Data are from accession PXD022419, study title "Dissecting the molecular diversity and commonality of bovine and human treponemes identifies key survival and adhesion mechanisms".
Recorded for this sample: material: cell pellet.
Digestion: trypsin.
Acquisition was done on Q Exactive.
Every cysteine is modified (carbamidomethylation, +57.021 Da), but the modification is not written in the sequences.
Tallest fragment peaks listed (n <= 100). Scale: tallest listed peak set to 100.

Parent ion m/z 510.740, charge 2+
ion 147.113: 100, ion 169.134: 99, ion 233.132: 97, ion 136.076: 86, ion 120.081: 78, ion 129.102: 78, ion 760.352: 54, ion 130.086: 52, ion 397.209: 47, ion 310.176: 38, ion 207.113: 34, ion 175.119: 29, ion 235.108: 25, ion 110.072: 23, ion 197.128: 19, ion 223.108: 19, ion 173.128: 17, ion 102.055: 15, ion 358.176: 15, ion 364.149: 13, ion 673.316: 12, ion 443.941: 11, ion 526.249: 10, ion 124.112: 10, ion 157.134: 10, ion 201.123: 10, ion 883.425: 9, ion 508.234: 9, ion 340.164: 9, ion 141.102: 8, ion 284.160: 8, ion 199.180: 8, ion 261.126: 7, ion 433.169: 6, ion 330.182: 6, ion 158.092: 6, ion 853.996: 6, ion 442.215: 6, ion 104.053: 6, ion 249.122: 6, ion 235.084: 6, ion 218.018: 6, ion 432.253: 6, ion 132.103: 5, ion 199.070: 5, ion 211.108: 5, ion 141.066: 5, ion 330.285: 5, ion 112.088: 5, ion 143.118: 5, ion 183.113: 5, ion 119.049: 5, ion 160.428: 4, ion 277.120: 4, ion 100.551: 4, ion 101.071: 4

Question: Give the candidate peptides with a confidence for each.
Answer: M[Oxidation]LSFESYK (confident, 99%)

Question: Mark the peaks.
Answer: 147.11 = y1 | 310.18 = y2 | 397.21 = y3 | 526.25 = y4 | 673.32 = y5 | 760.35 = y6 | 261.13 = b2 | 129.10 = y1-H2O | 130.09 = y1-NH3 | 508.23 = y4-H2O | 197.13 = b2-CH4SO | 284.16 = b3-CH4SO | 233.13 = a2 | 173.13 = int(LS-CO) | 183.11 = int(LS-H2O) | 201.12 = int(LS) | 207.11 = int(SF-CO) | 235.11 = int(SF) | 249.12 = int(FE-CO) | 277.12 = int(FE) | 364.15 = int(SFE) | 102.06 = imm E | 104.05 = imm M | 120.08 = imm F | 136.08 = imm Y

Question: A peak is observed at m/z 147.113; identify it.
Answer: m/z 147.113 is assigned as y1, that is, the last residue (K), charge 1+.

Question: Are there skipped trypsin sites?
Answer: No, none.